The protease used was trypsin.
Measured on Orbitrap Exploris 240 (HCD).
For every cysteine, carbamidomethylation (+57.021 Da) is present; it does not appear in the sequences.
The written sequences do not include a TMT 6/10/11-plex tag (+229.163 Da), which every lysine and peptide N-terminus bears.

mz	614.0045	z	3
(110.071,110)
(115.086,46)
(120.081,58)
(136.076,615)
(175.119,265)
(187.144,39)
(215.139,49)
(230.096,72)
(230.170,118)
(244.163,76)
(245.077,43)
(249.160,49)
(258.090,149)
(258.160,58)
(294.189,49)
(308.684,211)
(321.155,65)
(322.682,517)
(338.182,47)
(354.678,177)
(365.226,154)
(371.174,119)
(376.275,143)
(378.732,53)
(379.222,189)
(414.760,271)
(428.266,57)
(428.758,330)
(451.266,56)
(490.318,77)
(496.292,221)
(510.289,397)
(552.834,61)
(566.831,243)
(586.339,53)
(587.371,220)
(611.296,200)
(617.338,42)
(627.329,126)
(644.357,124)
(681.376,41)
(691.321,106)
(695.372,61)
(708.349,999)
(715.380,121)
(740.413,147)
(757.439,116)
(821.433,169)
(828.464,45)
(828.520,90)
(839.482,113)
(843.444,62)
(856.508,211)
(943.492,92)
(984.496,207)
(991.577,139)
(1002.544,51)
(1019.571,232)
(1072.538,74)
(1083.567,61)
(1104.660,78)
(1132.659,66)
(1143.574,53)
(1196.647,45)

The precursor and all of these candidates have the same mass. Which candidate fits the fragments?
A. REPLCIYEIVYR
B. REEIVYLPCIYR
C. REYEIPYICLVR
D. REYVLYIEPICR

Answer B: REEIVYLPCIYR. Matched fragment ions of the b and y series: 3 for A, 22 for B, 2 for C and 2 for D.

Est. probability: 0.99
Assigned peaks:
m/z 708.349: y5
m/z 136.076: immonium Y
m/z 322.682: b3++
m/z 510.289: b6++
m/z 428.758: b5++
m/z 175.119: y1
m/z 566.831: b7++
m/z 1019.571: b6
m/z 856.508: b5
m/z 984.496: y7
m/z 611.296: y4
m/z 379.222: b4++
m/z 354.678: y5++
m/z 821.433: y6
m/z 258.090: int PC
m/z 740.413: b4-NH3
m/z 991.577: a6
m/z 627.329: b3-NH3
m/z 644.357: b3
m/z 371.174: int LPC
m/z 230.170: cleaved tag
m/z 757.439: b4
m/z 839.482: b5-NH3
m/z 691.321: y5-NH3
m/z 1104.660: a7
m/z 230.096: int PC-CO
m/z 1132.659: b7
m/z 321.155: y2-NH3
m/z 695.372: b9++
m/z 1083.567: y8
m/z 258.160: b2++
m/z 451.266: y3
m/z 1002.544: b6-NH3
m/z 338.182: y2
m/z 1196.647: y9